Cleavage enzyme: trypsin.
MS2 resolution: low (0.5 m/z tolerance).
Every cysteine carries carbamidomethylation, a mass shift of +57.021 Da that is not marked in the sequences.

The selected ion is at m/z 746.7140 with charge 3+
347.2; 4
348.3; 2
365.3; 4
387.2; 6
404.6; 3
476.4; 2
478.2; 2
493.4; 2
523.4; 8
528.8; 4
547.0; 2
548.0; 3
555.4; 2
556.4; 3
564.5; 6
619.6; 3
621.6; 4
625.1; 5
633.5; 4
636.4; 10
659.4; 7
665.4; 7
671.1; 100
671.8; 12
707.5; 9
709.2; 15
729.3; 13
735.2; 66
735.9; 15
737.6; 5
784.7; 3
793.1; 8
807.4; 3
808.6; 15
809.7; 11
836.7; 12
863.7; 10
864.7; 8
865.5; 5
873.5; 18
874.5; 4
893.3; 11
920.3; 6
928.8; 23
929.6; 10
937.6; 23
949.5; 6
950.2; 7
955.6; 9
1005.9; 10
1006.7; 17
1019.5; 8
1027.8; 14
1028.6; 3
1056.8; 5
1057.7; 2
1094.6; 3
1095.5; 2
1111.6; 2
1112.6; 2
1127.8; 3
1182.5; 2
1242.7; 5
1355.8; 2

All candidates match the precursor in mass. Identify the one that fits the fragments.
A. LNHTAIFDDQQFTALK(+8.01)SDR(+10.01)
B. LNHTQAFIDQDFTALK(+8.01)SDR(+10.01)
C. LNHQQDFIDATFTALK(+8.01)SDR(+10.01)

Choice C (LNHQQDFIDATFTALK(+8.01)SDR(+10.01)).

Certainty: near certain, 99%
Fragment ions:
y3: 387.2
y4: 523.4
y5: 636.4
y6: 707.5
y7: 808.6
y8: 955.6
y9: 1056.8
y9^2: 528.8
y10: 1127.8
y10^2: 564.5
y11: 1242.7
y12: 1355.8
y15^2: 873.5
y17^2: 1005.9
y17^3: 671.1
y18^3: 709.2
b3: 365.3
b4: 493.4
b9: 1111.6
b9^2: 556.4
b18^2: 1027.8
y10-H2O^2: 555.4
b4-NH3: 476.4
y16^2 or y8-H2O: 937.6
y9 isotope: 1057.7
b9 isotope: 1112.6